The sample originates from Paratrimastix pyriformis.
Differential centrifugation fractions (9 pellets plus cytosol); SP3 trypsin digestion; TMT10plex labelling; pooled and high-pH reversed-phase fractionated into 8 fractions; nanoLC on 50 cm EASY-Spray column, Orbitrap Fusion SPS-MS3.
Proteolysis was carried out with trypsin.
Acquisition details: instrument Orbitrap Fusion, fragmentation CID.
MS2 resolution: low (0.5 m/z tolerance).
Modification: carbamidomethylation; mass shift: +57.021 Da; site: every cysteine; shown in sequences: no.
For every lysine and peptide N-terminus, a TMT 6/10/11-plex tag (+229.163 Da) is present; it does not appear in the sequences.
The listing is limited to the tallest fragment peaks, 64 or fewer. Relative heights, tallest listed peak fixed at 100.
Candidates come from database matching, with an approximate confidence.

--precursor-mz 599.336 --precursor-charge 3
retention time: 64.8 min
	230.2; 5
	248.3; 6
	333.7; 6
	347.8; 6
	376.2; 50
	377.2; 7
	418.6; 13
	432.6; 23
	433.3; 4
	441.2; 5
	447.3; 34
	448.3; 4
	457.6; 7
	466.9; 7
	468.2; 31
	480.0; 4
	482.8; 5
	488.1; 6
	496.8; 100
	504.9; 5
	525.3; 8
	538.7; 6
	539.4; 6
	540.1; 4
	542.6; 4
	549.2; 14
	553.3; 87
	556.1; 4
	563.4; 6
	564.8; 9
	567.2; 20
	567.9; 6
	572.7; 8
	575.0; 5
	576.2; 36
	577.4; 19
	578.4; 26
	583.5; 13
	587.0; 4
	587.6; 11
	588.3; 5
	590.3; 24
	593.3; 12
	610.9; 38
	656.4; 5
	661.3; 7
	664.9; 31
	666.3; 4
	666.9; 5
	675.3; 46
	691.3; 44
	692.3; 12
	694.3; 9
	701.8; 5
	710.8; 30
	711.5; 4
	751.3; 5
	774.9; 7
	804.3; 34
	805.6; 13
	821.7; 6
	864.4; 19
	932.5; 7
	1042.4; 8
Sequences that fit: {"THPEGIQLDEAK": "99%"}
Modified residues: only the fixed ones | Chemical formula: C73[13C]8H132N18[15N]2O25 | Share of listed intensity explained: 66% | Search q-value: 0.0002 | Species: Paratrimastix pyriformis | Order not shown by the fragments: T1-H2, P3-E4
Ions assigned: 376.2 (y1 +K), 447.3 (y2 +A), 576.2 (y3 +E), 691.3 (y4 +D), 804.3 (y5 +L), 932.5 (y6 +Q), 466.9 (y6 2+), 664.9 (y10 2+), 468.2 (b2 +TH), 694.3 (b4 +PE), 751.3 (b5 +G), 864.4 (b6 +I), 432.6 (b6 2+), 496.8 (b7 2+ +Q), 553.3 (b8 2+ +L), 610.9 (b9 2+ +D), 675.3 (b10 2+ +E), 710.8 (b11 2+ +A), 593.3 (p-H2O 3+), 377.2 (y1 iso1), 448.3 (y2 iso1), 692.3 (y4 iso1)